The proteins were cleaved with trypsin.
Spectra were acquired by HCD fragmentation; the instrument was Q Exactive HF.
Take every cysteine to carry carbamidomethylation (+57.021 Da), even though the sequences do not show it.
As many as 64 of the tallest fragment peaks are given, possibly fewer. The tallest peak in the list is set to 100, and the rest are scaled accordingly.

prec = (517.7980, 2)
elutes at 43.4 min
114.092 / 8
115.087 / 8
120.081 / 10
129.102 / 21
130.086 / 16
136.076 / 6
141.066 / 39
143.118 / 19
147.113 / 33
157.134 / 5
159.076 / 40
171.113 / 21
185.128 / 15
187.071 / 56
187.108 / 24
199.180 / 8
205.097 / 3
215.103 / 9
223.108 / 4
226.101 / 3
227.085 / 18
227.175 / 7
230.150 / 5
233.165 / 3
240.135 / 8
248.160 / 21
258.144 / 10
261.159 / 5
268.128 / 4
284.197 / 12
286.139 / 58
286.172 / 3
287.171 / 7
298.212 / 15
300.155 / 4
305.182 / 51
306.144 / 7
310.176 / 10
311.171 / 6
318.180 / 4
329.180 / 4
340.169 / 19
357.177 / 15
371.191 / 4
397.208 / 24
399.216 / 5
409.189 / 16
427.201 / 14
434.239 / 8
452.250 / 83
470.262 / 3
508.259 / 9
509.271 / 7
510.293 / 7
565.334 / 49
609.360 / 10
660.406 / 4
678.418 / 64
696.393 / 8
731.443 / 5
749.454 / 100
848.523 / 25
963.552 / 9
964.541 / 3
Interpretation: ADVALIFGTK
Probability correct: 99%
Modifications: none; Formula: C48H79N11O14; Monoisotopic mass: 1033.5808 Da; Intensity explained: 78%; Cleavages seen: 9 of 9; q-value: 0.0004; Observed mass: 1033.581 Da; Order not fixed by the main ion series: none
What each peak is:
114.092 / 8 (?)
115.087 / 8 (?)
120.081 / 10 (imm(F))
129.102 / 21 (y1-H2O)
130.086 / 16 (y1-NH3)
136.076 / 6 (?)
141.066 / 39 (?)
143.118 / 19 (internal VA-CO)
147.113 / 33 (y1)
157.134 / 5 (internal AL-CO)
159.076 / 40 (a2)
171.113 / 21 (internal VA)
185.128 / 15 (internal AL)
187.071 / 56 (b2)
187.108 / 24 (internal DV-CO)
199.180 / 8 (internal LI-CO)
205.097 / 3 (internal FG)
215.103 / 9 (internal DV)
223.108 / 4 (?)
226.101 / 3 (?)
227.085 / 18 (?)
227.175 / 7 (internal LI)
230.150 / 5 (y2-H2O)
233.165 / 3 (internal IF-CO)
240.135 / 8 (?)
248.160 / 21 (y2)
258.144 / 10 (a3)
261.159 / 5 (internal IF)
268.128 / 4 (b3-H2O)
284.197 / 12 (internal VAL)
286.139 / 58 (b3)
286.172 / 3 (?)
287.171 / 7 (y3-H2O)
298.212 / 15 (internal ALI)
300.155 / 4 (?)
305.182 / 51 (y3)
306.144 / 7 (internal FGT)
310.176 / 10 (?)
311.171 / 6 (?)
318.180 / 4 (internal IFG)
329.180 / 4 (a4)
340.169 / 19 (?)
357.177 / 15 (b4)
371.191 / 4 (?)
397.208 / 24 (?)
399.216 / 5 (?)
409.189 / 16 (?)
427.201 / 14 (?)
434.239 / 8 (y4-H2O)
452.250 / 83 (y4)
470.262 / 3 (b5)
508.259 / 9 (?)
509.271 / 7 (?)
510.293 / 7 (?)
565.334 / 49 (y5)
609.360 / 10 (?)
660.406 / 4 (y6-H2O)
678.418 / 64 (y6)
696.393 / 8 (?)
731.443 / 5 (y7-H2O)
749.454 / 100 (y7)
848.523 / 25 (y8)
963.552 / 9 (y9)
964.541 / 3 (?)